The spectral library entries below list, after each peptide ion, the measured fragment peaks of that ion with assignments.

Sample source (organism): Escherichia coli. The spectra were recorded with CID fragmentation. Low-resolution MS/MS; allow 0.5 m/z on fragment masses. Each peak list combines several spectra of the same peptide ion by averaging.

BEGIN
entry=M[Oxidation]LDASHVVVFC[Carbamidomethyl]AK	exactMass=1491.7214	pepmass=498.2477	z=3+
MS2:
169.10 2
233.10 7 [a2]
261.20 3
290.30 3
304.40 9
312.90 2
327.60 3
336.30 7
353.90 10
371.80 4
376.20 3 [b3]
377.30 3
378.30 2
385.80 10 [b7++]
389.70 2
391.80 6
400.80 9
403.40 6
412.20 3
421.40 4
435.10 6
435.80 2
452.80 6
453.40 3
470.80 11
471.80 3
510.30 3
523.90 5
525.20 15 [y4]
526.30 4 [y4 13C]
544.10 2
554.30 2
559.50 16 [y10++]
576.00 4
590.30 2
592.80 3
607.40 7
608.30 6
617.00 100 [y11++]
617.90 15
624.30 31 [y5]
625.50 10
626.50 3
633.40 2
661.20 4
662.10 2
663.40 5
669.60 2
671.20 8 [b6]
672.40 3
673.60 17 [y12++ or b12++]
674.40 3
678.60 15
679.20 4
688.60 6
697.20 7
723.40 31 [y6]
724.40 12 [y6 13C]
725.50 2
760.20 3
761.30 2
770.50 3
822.40 9 [y7]
823.50 3 [y7 13C]
END
ID confidence: near certain, 99%